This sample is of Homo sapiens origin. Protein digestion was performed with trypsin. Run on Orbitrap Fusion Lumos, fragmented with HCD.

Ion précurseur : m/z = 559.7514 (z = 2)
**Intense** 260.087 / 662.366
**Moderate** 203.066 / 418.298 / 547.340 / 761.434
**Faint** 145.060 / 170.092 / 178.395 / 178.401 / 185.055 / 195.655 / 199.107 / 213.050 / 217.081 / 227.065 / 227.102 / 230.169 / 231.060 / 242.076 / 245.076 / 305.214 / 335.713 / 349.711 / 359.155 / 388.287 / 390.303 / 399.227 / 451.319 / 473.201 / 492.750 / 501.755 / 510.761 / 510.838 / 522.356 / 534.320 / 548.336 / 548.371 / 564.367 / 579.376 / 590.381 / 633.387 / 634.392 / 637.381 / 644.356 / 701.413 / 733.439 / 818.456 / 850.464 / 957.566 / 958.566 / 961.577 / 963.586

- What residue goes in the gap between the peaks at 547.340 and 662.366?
  gap=115.026; residue=aspartate (D); residue mass=115.027

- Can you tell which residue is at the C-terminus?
  Aspartate, i.e. D.

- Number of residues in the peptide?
  Residues: 7.

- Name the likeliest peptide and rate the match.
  {"(+304.21)-IEDVGS(+79.97)D": "fairly high, 95%"}

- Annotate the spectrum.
  662.366: b3
260.087: y3-H3PO4
761.434: b4
418.298: b1
547.340: b2
203.066: y2-H3PO4
733.439: a4
359.155: y4-H3PO4
510.761: prec-H3PO4++
390.303: a1
818.456: b5
305.214: intact tag
644.356: b3-H2O
217.081: internal ED-CO
245.076: internal ED
227.065: internal ED-H2O

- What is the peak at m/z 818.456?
  At m/z 818.456 the ion is b5, which denotes the first 5 residues (IEDVG), charge 1+.

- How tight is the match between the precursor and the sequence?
  The m/z calculates to 559.7505, so the error is +1.6 ppm.